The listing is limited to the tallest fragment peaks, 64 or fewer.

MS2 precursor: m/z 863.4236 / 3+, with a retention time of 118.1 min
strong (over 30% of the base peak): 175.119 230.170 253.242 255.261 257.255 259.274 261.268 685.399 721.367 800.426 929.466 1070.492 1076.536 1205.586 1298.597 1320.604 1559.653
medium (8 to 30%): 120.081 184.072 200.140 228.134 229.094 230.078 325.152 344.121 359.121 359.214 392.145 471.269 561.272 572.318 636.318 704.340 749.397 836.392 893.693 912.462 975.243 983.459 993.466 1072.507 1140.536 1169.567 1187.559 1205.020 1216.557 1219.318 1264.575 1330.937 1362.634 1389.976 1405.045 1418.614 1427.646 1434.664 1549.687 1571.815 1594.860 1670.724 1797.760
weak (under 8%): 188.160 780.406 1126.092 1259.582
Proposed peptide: (+229.16)-ESDK(+229.16)NEEEVSFDQMSSIR
Estimated probability: 99%
Molecular formula: C102[13C]8H176N26[15N]2O41S; Theoretical neutral mass: 2587.2478 Da; Mass error: +0.5 ppm; Backbone bonds with an ion: 11 of 17; From protein: LIM zinc-binding domain-containing protein (MGAL_10B005440, A0A8B6GV25)
Assignments: 120.081 imm(F) | 175.119 y1 | 230.170 whole tag | 359.214 b1 | 561.272 b3 | 704.340 y6-17 | 721.367 y6 | 836.392 y7 | 983.459 y8 | 1070.492 y9 | 1169.567 y10 | 1298.597 y11 | 1427.646 y12 | 1670.724 y14

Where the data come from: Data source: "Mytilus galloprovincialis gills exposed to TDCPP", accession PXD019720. Sample species: Mytilus galloprovincialis. The sample: run type: fraction series; material: gills; mixed conditions: control, solvent control (acetone) and TDCPP 10 µg/L at 7 and 28 days; extract: high pH reversed-phase peptide fraction; fraction: fraction 1. Digestion enzyme: trypsin. These spectra were measured on LTQ Orbitrap Elite.